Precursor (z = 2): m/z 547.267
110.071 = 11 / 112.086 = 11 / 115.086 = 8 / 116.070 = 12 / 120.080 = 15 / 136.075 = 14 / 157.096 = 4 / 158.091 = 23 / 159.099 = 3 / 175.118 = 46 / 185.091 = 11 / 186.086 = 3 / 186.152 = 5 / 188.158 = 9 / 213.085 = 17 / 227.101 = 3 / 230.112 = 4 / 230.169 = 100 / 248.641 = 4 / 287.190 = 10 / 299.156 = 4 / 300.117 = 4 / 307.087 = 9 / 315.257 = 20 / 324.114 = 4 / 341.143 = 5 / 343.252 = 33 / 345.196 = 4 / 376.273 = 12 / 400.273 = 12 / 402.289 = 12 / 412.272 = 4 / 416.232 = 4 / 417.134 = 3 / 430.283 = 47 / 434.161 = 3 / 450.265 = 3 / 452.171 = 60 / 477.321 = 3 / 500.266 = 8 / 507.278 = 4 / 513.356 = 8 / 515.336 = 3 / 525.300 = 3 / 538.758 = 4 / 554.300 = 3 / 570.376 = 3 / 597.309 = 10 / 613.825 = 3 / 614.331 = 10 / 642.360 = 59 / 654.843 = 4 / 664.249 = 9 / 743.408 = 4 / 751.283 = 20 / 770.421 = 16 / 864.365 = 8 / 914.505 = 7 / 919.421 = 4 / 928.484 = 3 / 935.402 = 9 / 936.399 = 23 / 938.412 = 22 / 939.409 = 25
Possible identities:
#1 (tmt)-LSPDQC(mmts)R [98%]
Chemical formula: C41[13C]4H77N12[15N]O14S2
Interpreted peaks: 230.169 tag ion, 452.171 y3, 642.360 b4, 430.283 b2, 175.118 y1, 343.252 b1, 158.091 y1-NH3, 751.283 y6, 315.257 a1, 213.085 int. PD, 770.421 b5, 402.289 a2, 112.086 Imm-R-NH3, 185.091 int. SP, 664.249 y5, 307.087 y2-NH3, 341.143 int. PDQ, 157.096 int. SP-CO, 919.421 b6, 538.758 p-NH3²⁺, 300.117 int. SPD, 412.272 b2-H2O, 324.114 y2, 434.161 y3-H2O

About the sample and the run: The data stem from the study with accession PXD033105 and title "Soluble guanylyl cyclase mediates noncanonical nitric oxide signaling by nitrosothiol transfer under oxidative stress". Organisms in this study: Mus musculus and Rattus norvegicus. Proteins digested with trypsin, TMT 10-plex labelled, pooled, high-pH RP fractionated; biotinylated (formerly S-nitrosated) peptides enriched by avidin affinity; nano-LC C18 on Orbitrap, data-dependent CID MS/MS. Enzyme used for proteolysis: trypsin. The experiment used Q Exactive HF as its mass spectrometer.